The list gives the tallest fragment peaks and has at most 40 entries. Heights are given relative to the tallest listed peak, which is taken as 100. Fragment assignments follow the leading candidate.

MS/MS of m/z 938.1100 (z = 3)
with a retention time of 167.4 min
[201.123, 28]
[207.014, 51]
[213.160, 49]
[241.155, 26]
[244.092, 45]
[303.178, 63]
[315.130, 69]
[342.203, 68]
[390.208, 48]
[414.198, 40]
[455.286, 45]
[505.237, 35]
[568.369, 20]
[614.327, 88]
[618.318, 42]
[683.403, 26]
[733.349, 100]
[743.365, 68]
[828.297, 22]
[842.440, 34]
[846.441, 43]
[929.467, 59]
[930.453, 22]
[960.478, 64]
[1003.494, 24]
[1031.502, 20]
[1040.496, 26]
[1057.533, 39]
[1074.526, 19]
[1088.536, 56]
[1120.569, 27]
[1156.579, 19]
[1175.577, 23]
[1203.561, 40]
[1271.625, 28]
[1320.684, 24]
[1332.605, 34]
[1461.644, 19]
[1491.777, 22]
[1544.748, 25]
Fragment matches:
b2: 213.160
y2: 303.178
b3: 342.203
y3: 390.208
b4: 455.286
y4: 505.237
b5: 568.369
y5: 618.318
b6: 683.403
y6: 733.349
y7: 846.441
y8: 960.478
y9: 1031.502
y10: 1088.536
y11: 1203.561
y12: 1332.605
y13: 1461.644
Candidates:
  VIELLDVDPNDQEEDGANIDLDSQR [confident]
Theoretical neutral mass: 2811.3046 Da
Cleavages seen: 17 of 24
Organism: Homo sapiens
Neutral mass: 2811.308 Da
Stretches of unproven order: V1-I2, V7-Q12, Q24-R25
Apparently also in the isolation window: DQAVFPQNGLVVSSVDVQSVEPVDQR (3+), giving b2 244.092, b3 315.130, b4 414.198, y5 614.327, y6 743.365, y7 842.440, y8 929.467, y9 1057.533, y11 1271.625, y14 1544.748

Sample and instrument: This sample is of Homo sapiens origin. The study asks which proteins and pathways depend on ARID1A status in ovarian clear cell carcinoma cell lines. ARID1A wild-type OVCA429 cells with or without CRISPR knockout of ARID1A, and ARID1A-mutant OVISE cells with or without doxycycline-induced wild-type ARID1A expression, were compared by label-free proteomics in biological triplicates. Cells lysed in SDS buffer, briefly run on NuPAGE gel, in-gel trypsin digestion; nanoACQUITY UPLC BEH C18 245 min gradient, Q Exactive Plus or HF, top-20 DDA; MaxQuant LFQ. Recorded for this sample: strain: OVISE; material: cultured cells; genotype: ARID1A mutant with tet-inducible wild-type ARID1A; treatment: doxycycline (ARID1A induction); dose: 1 µg/ml; time: 96 h; medium: RPMI 1640 with 10% fetal calf serum. The peptide ions were fragmented by HCD.